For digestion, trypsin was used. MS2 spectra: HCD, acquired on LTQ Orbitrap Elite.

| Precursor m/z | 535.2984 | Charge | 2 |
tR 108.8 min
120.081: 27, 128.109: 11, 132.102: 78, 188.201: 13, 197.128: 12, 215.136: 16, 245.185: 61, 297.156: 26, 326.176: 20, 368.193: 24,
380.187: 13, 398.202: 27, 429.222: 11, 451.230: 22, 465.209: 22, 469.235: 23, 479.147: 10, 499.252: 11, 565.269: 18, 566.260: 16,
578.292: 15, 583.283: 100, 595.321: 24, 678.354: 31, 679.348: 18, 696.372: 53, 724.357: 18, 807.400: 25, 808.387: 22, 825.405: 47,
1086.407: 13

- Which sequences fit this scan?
  TPGAAANLELI, probability 99%

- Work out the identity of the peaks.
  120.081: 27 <unassigned>, 128.109: 11 <unassigned>, 132.102: 78 <y1>, 188.201: 13 <unassigned>, 197.128: 12 <unassigned>, 215.136: 16 <unassigned>, 245.185: 61 <y2>, 297.156: 26 <int(PGAA)>, 326.176: 20 <unassigned>, 368.193: 24 <int(PGAAA)>,
380.187: 13 <b5-H2O>, 398.202: 27 <b5>, 429.222: 11 <unassigned>, 451.230: 22 <b6-H2O>, 465.209: 22 <unassigned>, 469.235: 23 <b6>, 479.147: 10 <unassigned>, 499.252: 11 <unassigned>, 565.269: 18 <b7-H2O>, 566.260: 16 <b7-NH3>,
578.292: 15 <unassigned>, 583.283: 100 <b7>, 595.321: 24 <unassigned>, 678.354: 31 <b8-H2O>, 679.348: 18 <b8-NH3>, 696.372: 53 <b8>, 724.357: 18 <unassigned>, 807.400: 25 <b9-H2O>, 808.387: 22 <b9-NH3>, 825.405: 47 <b9>,
1086.407: 13 <unassigned>

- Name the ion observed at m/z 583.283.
  The ion at m/z 583.283 is b7, corresponding to the first 7 residues (TPGAAAN), charge 1+.

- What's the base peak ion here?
  The peak at m/z 583.283 is b7: the first 7 residues (TPGAAAN), charge 1+.

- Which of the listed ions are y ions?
  y1 and y2.

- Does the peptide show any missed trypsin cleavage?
  No site was missed.